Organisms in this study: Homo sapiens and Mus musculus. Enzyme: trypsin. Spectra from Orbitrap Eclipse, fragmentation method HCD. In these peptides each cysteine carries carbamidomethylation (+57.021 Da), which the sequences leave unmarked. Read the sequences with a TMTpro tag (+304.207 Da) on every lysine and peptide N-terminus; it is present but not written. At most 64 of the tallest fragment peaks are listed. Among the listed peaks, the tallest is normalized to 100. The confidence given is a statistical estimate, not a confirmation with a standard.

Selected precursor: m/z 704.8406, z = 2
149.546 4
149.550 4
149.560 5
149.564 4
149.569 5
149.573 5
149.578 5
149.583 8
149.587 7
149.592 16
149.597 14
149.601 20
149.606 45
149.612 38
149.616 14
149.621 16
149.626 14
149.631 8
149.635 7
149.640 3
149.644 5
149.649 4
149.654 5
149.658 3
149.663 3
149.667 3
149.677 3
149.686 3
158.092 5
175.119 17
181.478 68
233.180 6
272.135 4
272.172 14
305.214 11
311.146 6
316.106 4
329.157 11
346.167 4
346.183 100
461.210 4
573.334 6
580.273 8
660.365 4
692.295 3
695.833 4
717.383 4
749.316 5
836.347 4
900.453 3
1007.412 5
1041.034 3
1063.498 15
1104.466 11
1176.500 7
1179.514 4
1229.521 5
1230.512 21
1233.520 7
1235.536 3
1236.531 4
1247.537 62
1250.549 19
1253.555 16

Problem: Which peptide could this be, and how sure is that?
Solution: PGNSGSGSDGNR (prob. 99%)

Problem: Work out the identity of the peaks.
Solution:
158.09	y1-NH3
175.12	y1
272.14	y2-NH3
305.21	cleaved tag
329.16	y3-NH3
346.18	y3
461.21	y4
573.33	b3
660.37	b4
692.30	y7
695.83	parent-H2O(2+)
717.38	b5
749.32	y8
836.35	y9
1007.41	y11
1063.50	b9

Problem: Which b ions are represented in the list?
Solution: b3, b4, b5 and b9.

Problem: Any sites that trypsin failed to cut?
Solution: None present.

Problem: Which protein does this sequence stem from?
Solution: Fibrinogen alpha chain (Fga, E9PV24, Mus musculus), residues 312 to 323; the same sequence is also encoded elsewhere (other genes: 1).

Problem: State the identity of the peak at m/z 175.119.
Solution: That peak, m/z 175.119, is y1: the last residue (R), charge 1+.